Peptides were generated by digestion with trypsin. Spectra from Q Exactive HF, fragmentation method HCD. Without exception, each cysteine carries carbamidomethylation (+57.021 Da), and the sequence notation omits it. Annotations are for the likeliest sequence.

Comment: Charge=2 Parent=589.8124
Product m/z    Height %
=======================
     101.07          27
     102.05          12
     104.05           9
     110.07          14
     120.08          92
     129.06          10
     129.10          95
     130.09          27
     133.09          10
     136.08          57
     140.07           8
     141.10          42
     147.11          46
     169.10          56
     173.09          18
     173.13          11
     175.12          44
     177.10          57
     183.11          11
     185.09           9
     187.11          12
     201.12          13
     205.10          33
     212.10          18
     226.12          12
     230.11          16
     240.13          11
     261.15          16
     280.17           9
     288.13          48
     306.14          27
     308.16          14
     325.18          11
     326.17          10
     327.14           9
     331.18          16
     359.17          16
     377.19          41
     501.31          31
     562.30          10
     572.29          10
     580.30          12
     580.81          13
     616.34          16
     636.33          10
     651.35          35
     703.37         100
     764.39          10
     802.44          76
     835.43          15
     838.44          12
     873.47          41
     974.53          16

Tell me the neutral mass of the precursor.
The expression (m/z − 1.00728) × 2 evaluates to 1177.610 Da.

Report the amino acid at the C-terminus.
Arginine (R).

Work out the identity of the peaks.
  120.08 imm(F)
  169.10 VS-H2O internal
  173.09 TA internal
  175.12 y1
  177.10 a2
  187.11 VS internal
  205.10 b2
  288.13 b3-H2O
  306.14 b3
  359.17 b4-H2O
  501.31 y4
  580.81 precursor-H2O 2+
  616.34 y5
  703.37 y6
  802.44 y7
  873.47 y8
  974.53 y9

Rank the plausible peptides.
#1 GFTAVSDVNLR - 0.99

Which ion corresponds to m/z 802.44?
The ion at m/z 802.44 is y7, corresponding to the last 7 residues (VSDVNLR), charge 1+.

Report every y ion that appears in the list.
y1, y4, y5, y6, y7, y8 and y9.

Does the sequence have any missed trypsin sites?
Missed sites: 0.